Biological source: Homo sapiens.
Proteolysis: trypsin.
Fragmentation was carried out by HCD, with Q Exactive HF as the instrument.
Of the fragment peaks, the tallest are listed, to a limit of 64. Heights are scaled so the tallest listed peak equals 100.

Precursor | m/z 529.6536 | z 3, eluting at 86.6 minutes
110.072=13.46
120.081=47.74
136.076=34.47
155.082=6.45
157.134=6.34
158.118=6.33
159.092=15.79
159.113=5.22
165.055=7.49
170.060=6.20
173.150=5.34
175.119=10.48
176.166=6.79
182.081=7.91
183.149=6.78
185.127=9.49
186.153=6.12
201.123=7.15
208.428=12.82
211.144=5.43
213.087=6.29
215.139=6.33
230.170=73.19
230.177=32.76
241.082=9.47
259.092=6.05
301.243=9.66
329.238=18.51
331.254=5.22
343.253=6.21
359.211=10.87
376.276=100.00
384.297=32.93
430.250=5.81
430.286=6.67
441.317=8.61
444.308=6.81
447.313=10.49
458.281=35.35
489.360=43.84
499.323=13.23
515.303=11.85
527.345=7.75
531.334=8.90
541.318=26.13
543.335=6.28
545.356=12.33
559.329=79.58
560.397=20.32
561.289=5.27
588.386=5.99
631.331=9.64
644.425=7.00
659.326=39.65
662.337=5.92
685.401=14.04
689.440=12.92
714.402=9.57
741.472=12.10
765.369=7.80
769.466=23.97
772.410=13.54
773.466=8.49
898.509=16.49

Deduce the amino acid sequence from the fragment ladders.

Precursor neutral mass is 1585.939 Da (m/z 529.6536, charge state 3+).

The y series is read from the C-terminus and starts from water plus a proton (19.018):
y1 376.276: +357.258 = K(+229.16)
y2 489.360: +113.084 = L/I
y3 560.397: +71.037 = A
y4 689.440: +129.043 = E
MH+ exceeds the last y ion by 897.51, corresponding to a stretch of undetermined residues

The b series goes from the N-terminus, and its starting value is a proton (1.007):
b1 329.238: +328.231 = V with the terminal +229.16
b2 458.281: +129.043 = E
b3 559.329: +101.048 = T
b5 769.466: +210.137 = perhaps L/I + P (order unknown)
b6 898.509: +129.043 = E

Partial sequence: [TMT6plex]-VET[gap 210.137]EEALK[TMT6plex]. Leu and Ile weigh the same, so both are written L.

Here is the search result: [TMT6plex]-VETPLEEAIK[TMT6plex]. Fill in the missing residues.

The gap of 210.137 is PL, calculated 210.137.
The peptide's calculated mass is 1585.933 Da.

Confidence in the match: almost certain, 99%
Assigned peaks:
| m/z | ion |
|---|---|
| 230.170 | cleaved tag |
| 301.243 | a_1 |
| 329.238 | b_1 |
| 376.276 | y_1 |
| 430.286 | a_2 |
| 458.281 | b_2 |
| 489.360 | y_2 |
| 531.334 | a_3 |
| 541.318 | b_3-H2O |
| 559.329 | b_3 |
| 560.397 | y_3 |
| 689.440 | y_4 |
| 741.472 | a_5 |
| 769.466 | b_5 |
| 898.509 | b_6 |